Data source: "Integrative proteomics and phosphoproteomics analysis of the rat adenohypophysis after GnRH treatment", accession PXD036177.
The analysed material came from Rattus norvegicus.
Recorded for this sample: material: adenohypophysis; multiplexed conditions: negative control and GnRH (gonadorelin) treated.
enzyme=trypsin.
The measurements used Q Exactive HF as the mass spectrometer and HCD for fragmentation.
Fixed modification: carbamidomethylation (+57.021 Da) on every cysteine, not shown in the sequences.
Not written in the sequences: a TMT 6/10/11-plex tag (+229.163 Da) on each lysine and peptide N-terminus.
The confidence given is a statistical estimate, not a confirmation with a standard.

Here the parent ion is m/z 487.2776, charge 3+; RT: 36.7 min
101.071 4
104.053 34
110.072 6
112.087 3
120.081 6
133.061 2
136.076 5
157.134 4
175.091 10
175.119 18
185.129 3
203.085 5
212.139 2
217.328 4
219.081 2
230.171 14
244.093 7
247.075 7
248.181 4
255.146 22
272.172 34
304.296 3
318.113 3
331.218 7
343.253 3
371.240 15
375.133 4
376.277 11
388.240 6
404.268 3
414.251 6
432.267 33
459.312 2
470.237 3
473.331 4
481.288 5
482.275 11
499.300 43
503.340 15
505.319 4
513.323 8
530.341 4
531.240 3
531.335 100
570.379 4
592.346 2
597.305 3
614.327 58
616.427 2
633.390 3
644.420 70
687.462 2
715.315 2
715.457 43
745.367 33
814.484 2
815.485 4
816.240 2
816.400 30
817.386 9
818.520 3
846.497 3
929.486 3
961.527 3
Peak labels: 175.12 = y1, 272.17 = y2, 371.24 = y3, 499.30 = y4, 614.33 = y5, 745.37 = y6, 816.40 = y7, 929.49 = y8, 331.22 = b1, 432.27 = b2, 531.34 = b3, 644.42 = b4, 715.46 = b5, 846.50 = b6, 961.53 = b7, 255.15 = y2-NH3, 481.29 = y4-H2O, 482.28 = y4-NH3, 597.31 = y5-NH3, 513.32 = b3-H2O, 404.27 = a2, 503.34 = a3, 616.43 = a4, 687.46 = a5, 157.13 = int. LA-CO, 175.09 = int. AM-CO, 185.13 = int. LA, 203.09 = int. AM, 219.08 = int. MD-CO, 244.09 = int. DQ, 247.08 = int. MD, 318.11 = int. AMD, 375.13 = int. MDQ, 101.07 = imm. Q, 104.05 = imm. M, 112.09 = imm. R-NH3, 230.17 = cleaved tag
Candidate: TTVLAMDQVPR [high]
Modifications: only the fixed ones | Formula: C60[13C]4H111N16[15N]O19S | Theoretical neutral mass: 1458.8067 Da | Error: +2.9 ppm | Share of listed intensity explained: 86% | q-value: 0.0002 | From protein: proton-translocating NAD(P)(+) transhydrogenase (Nnt, A0A8I6A0P0) | Organism: Rattus norvegicus | Precursor neutral mass: 1458.811 Da